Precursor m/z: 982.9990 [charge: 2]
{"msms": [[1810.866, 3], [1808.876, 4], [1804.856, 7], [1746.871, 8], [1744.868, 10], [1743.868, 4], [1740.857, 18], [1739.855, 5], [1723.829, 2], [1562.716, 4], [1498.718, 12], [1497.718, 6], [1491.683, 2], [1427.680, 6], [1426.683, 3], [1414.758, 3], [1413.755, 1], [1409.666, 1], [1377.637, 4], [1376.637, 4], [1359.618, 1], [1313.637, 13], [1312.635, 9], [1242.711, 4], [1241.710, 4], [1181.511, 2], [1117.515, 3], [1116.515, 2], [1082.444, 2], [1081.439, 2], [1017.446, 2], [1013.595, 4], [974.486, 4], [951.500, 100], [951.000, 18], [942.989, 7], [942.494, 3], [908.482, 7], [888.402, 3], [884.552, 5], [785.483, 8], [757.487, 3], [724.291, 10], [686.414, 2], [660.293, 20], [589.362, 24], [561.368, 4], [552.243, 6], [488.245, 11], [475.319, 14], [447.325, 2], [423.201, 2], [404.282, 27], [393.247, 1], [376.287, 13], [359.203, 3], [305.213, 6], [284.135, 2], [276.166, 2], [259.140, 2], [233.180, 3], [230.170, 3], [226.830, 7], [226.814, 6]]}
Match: (tmtpro)-VANPVVELDGDEM(ox)TR - 0.99
Molecular formula: C76[13C]7H138N20[15N]2O30S
Monoisotopic mass: 1963.9845 Da
Mass error: -0.6 ppm
Share of listed intensity explained: 52%
Backbone bonds with an ion: 11 of 14
Measured neutral mass: 1963.983 Da
Residues whose order the peaks leave open: L8-D9, G10-D11, T14-R15
Identified fragments:
b1 404.282
b3 589.362
y6-CH4SO 660.293
parent-CH4SO++ 951.000
b2 475.319
y12-CH4SO M+1 1313.637
a1 376.287
y4-CH4SO 488.245
y6 724.291
y12-CH4SO 1312.635
b5 785.483
y14-CH4SO 1497.718
y4 552.243
cleaved tag 305.213
b6 884.552
parent-NH3++ 974.486
y12 M+1 1377.637
a3 561.368
b9 M+1 1242.711
b7 1013.595
b9 1241.710
y12 1376.637
y13-CH4SO 1426.683
y3-CH4SO 359.203
a5 757.487
y10-CH4SO M+1 1117.515
y8-CH4SO 888.402
y10-CH4SO 1116.515
y2-NH3 259.140
y9-CH4SO 1017.446
y9 M+1 1082.444
b4 686.414
a2 447.325
y3 423.201
y9 1081.439
y2 276.166
y12-NH3 1359.618
b11 1413.755

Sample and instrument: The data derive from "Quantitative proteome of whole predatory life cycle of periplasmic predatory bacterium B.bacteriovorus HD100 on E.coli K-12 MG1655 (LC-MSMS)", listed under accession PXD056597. Sample species: Bdellovibrio bacteriovorus HD100. Sample conditions: strain: HD100 and K-12 MG1655; material: cell pellet; genotype: wild type; medium: Ca/HEPES buffer. Protein cleavage by trypsin. Source instrument: Orbitrap Fusion Lumos.